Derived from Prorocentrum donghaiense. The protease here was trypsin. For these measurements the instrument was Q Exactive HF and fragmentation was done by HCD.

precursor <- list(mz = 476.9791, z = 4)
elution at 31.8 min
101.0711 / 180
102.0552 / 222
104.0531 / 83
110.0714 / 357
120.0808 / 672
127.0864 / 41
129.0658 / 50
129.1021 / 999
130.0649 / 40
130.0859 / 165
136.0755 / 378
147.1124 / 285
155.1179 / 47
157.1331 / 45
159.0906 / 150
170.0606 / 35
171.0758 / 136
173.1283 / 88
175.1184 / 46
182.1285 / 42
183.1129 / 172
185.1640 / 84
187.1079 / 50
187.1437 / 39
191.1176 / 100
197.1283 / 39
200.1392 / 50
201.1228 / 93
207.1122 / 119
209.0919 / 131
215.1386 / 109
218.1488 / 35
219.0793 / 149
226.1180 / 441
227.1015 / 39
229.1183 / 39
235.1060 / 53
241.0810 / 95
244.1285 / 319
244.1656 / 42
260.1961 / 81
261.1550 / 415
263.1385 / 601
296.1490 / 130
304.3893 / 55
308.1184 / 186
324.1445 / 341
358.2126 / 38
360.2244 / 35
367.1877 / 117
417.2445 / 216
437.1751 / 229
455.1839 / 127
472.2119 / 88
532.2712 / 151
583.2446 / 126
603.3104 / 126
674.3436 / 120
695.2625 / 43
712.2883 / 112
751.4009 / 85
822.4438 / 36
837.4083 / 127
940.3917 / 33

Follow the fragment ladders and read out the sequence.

Precursor record: m/z 476.9791 | charge 4+ | neutral mass 1903.887 Da.

With water plus a proton (19.018) as the starting point, the y ladder from the C-terminus reads:
y1 147.1124: +128.0946 = K
y2 261.1550: +114.0426 = N
y3 360.2244: +99.0694 = V
y4 417.2445: +57.0201 = G
y5 532.2712: +115.0267 = D
y6 603.3104: +71.0392 = A
y7 674.3436: +71.0332 = A
y8 837.4083: +163.0647 = Y
MH+ minus the last y ion: 1067.49 = a gap (residues unknown)

In the b series, reading runs from the N-terminus and begins at a proton (1.007):
b2 324.1445: +323.1372 = possibly H + W
b3 455.1839: +131.0394 = M
b4 583.2446: +128.0607 = Q
b5 712.2883: +129.0437 = E
b7 940.3917: +228.1034 = possibly D + L/I, or E + V, or M + P, or N + N

Across the two ladders, b 940.3917 to the complement of y 837.4083: 128.10 = K

Sequence with mass gaps: {323.1372}MQE{228.1034}KYAADGVNK.

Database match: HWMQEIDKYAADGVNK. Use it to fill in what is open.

323.1372 = HW (calculated 323.138)
228.1034 = ID (calculated 228.111)
Whole peptide: calculated 1903.889 Da, measured 1903.887.

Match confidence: 99%
Marked peaks: 101.0711 = imm Q; 102.0552 = imm E; 104.0531 = imm M; 110.0714 = imm H; 129.1021 = y1-H2O; 130.0859 = y1-NH3; 136.0755 = imm Y; 147.1124 = y1; 159.0906 = imm W; 201.1228 = int. ID-CO; 207.1122 = int. YA-CO; 229.1183 = int. ID; 235.1060 = int. YA; 244.1285 = y2-NH3; 261.1550 = y2; 296.1490 = a2; 324.1445 = b2; 360.2244 = y3; 417.2445 = y4; 437.1751 = b3-H2O; 455.1839 = b3; 532.2712 = y5; 583.2446 = b4; 603.3104 = y6; 674.3436 = y7; 695.2625 = b5-NH3; 712.2883 = b5; 837.4083 = y8; 940.3917 = b7